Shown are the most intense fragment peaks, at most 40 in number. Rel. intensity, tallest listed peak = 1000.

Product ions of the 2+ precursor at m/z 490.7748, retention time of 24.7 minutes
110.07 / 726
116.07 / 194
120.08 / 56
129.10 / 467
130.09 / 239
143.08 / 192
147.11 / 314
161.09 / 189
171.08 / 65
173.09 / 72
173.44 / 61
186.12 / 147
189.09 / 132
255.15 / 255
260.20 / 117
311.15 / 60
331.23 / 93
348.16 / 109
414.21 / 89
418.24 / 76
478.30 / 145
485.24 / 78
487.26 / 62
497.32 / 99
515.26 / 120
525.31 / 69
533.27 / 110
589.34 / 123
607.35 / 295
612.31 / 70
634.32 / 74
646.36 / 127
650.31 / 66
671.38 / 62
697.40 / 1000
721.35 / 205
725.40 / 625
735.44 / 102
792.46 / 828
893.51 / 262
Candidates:
1. STGKEFALK, 99%
Formula: C44H73N11O14 | Precursor mass error: +1.2 ppm | Bonds covered: 8 of 8 | Protein match: Serine/threonine-protein kinase DCLK2 (DCLK2, Q8N568) | Position in protein: 415-423 | Protein's organism: Homo sapiens | Neutral mass: 979.535 Da
Fragment assignments: imm F at 120.08, y1-H2O at 129.10, y1-NH3 at 130.09, y1 at 147.11, a2 at 161.09, b2-H2O at 171.08, internal-GK at 186.12, b2 at 189.09, y2 at 260.20, y3 at 331.23, internal-EFA at 348.16, y4 at 478.30, b5-H2O at 485.24, y5-H2O at 589.34, y5 at 607.35, b6 at 650.31, b7 at 721.35, y6 at 735.44, y7 at 792.46, y8 at 893.51

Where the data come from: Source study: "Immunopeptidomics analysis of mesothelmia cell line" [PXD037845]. The sample originates from Homo sapiens. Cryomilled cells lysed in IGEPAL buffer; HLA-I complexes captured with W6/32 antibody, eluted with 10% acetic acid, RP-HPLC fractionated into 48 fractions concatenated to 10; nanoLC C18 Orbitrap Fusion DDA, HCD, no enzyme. Protease digestion: not performed. For these measurements the instrument was Orbitrap Fusion.